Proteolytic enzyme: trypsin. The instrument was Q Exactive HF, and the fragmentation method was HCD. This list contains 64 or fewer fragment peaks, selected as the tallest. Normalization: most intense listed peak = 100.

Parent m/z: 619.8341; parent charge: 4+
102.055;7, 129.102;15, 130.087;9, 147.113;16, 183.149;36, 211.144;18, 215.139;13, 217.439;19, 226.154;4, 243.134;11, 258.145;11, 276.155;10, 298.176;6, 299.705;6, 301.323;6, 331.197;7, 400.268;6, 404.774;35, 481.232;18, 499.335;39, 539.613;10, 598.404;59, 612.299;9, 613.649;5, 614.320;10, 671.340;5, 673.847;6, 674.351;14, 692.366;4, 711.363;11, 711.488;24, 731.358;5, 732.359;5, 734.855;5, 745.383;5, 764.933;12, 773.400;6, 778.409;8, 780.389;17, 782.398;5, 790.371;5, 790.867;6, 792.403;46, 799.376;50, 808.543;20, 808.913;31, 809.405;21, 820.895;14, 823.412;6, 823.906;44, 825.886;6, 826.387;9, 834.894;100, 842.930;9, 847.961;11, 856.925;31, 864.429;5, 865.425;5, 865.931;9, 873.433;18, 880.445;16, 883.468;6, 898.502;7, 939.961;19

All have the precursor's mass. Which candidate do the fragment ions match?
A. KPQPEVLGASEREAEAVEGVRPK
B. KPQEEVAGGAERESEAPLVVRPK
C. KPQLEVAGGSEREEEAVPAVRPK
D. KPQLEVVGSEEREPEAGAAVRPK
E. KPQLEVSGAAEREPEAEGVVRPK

B, sequence KPQEEVAGGAERESEAPLVVRPK. Count of matched b and y ions: 6 for A, 17 for B, 4 for C, 5 for D and 8 for E.

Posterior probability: 99%
Identified fragments: E immonium at 102.055; y1-H2O at 129.102; y1-NH3 at 130.087; y1 at 147.113; internal-PL-CO at 183.149; internal-PL at 211.144; b2 at 226.154; y5++ at 299.705; y3 at 400.268; y7++ at 404.774; y4 at 499.335; y5 at 598.404; b5 at 612.299; b6 at 711.363; y6 at 711.488; b14++ at 734.855; b7 at 782.398; b15-H2O++ at 790.371; b15-NH3++ at 790.867; b15++ at 799.376; y7 at 808.543; b16-H2O++ at 825.886; b16-NH3++ at 826.387; b16++ at 834.894; y16++ at 847.961; b18++ at 939.961